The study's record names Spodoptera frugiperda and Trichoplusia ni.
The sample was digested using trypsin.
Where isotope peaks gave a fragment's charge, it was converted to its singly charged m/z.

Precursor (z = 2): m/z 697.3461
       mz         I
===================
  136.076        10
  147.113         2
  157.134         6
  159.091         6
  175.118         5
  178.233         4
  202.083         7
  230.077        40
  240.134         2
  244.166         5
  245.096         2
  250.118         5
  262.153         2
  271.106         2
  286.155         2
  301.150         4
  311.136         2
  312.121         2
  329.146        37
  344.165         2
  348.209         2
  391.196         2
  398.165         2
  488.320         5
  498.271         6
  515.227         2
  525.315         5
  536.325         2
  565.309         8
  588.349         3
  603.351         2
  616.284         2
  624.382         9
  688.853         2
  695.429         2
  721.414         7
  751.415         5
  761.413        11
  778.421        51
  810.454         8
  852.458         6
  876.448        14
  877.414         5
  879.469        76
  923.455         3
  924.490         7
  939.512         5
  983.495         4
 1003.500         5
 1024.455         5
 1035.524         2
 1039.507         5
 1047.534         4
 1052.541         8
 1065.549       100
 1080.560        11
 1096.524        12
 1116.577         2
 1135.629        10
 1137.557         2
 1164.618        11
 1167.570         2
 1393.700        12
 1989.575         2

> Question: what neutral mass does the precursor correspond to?
Using (m/z − 1.00728) × 2, the mass is 1392.678 Da.

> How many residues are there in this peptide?
It contains 12 residues.

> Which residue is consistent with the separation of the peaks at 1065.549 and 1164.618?
It works out to 99.069, which fits valine (V) (residue mass 99.068).

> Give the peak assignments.
y1 (175.118); y4 (565.309); y7 (778.421); y8 (879.469); y9 (1065.549); y10 (1164.618); b2 (230.077); b3 (329.146); b4 (515.227); y9-H2O (1047.534); b3-H2O (311.136); b3-NH3 (312.121); a2 (202.083); a3 (301.150); internal VW (286.155); internal VYQ (391.196); imm Y (136.076); imm W (159.091)

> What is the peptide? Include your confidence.
NDVWTGGVYQVR 99%